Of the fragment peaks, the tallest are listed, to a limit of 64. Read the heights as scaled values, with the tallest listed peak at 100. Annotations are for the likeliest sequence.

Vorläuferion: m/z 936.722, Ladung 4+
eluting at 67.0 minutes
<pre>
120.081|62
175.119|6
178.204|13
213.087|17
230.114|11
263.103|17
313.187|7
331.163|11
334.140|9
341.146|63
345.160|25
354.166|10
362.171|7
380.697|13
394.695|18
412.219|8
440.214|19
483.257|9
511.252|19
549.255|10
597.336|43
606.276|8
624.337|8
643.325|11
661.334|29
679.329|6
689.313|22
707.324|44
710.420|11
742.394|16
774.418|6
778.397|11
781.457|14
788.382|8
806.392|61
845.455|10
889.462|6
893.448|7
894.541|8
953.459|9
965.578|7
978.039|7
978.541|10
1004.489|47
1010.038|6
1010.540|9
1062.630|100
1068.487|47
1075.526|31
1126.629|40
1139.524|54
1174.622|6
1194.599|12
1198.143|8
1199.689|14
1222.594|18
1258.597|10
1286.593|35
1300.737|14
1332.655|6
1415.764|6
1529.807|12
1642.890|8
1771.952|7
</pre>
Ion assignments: immonium F at 120.08, y1 at 175.12, internal-AIQ at 313.19, internal-FDA at 334.14, internal-PDQ at 341.15, internal-VFD at 362.17, internal-PDQV at 440.21, internal-PDQVA at 511.25, b3 at 549.26, y5-CH4SO at 597.34, b4 at 606.28, internal-PDQVAI at 624.34, y5-H2O at 643.33, y5 at 661.33, a5 at 679.33, b5-H2O at 689.31, b5 at 707.32, y6-CH4SO at 710.42, b6-CH4SO at 742.39, y6 at 774.42, a6 at 778.40, y7-CH4SO at 781.46, b6-H2O at 788.38, b6 at 806.39, y7 at 845.46, b7-CH4SO at 889.46, y8-CH4SO at 894.54, b7 at 953.46, y9-CH4SO at 965.58, y18-CH4SO++ at 978.04, y18-CH4SO++ 13C at 978.54, b8-CH4SO at 1004.49, y18++ at 1010.04, y18++ 13C at 1010.54, y10-CH4SO at 1062.63, b8 at 1068.49, b9-CH4SO at 1075.53, y10 at 1126.63, b9 at 1139.52, y11-CH4SO at 1199.69, b10-CH4SO at 1222.59, a10 at 1258.60, b10 at 1286.59, y12-CH4SO at 1300.74, y13-CH4SO at 1415.76, y14-CH4SO at 1529.81, y15-CH4SO at 1642.89
Sequence: [TMT6plex]-DGM[Oxidation]GTVFDAFPDQVAIQLNDTHPALAIPELM[Oxidation]R (strong)
Elemental formula: C162[13C]4H260N41[15N]O52S2
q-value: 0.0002
From protein: Glycogen phosphorylase, liver form (Pygl, Q9ET01)
Position in protein: 321-352
Protein's organism: Mus musculus

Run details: Sample source (organism): Mus musculus. Experimental condition: run type: fraction series; material: liver; genotype: Hlcs floxed; time: 24 h fasted; tmt mix: eGFP-injected control and iCre-injected Hlcs liver knockout; fraction: 2. Digestion enzyme: trypsin. For these measurements the instrument was Orbitrap Fusion Lumos and fragmentation was done by HCD.